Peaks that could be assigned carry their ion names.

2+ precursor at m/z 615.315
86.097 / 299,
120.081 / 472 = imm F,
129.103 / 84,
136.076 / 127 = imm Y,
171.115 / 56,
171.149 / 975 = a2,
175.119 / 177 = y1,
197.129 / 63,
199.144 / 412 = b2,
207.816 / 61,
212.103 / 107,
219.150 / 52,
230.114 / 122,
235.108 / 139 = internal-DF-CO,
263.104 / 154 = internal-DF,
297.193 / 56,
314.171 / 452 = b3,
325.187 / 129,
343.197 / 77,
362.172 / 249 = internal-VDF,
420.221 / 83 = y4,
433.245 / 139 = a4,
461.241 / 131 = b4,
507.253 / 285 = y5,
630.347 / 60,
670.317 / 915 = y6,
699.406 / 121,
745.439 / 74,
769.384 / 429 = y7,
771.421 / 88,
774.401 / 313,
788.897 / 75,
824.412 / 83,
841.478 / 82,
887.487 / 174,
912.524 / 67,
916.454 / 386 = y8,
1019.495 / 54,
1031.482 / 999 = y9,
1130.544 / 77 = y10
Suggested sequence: VVDFVYSSGTR (99%)
PTMs: none; Formula: C55H84N14O18; Calculated mass: 1228.6088 Da; Bond coverage: 8 of 10; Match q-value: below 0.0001; Order taken from the database: S8-T10

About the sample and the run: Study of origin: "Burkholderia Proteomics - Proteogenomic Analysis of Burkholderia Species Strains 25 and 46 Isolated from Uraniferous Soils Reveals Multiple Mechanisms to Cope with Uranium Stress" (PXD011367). Taxon: Burkholderia sp. H5.7(2011). Conditions of this sample: strain: SRS-46; genome: SAMN08567954; material: cells; treatment: untreated (no uranium); dose: 0 µM uranium; time: 1 day; medium: 4 M medium with 0.04% yeast extract. The peptides result from digestion with trypsin. Analysis was carried out on Q Exactive.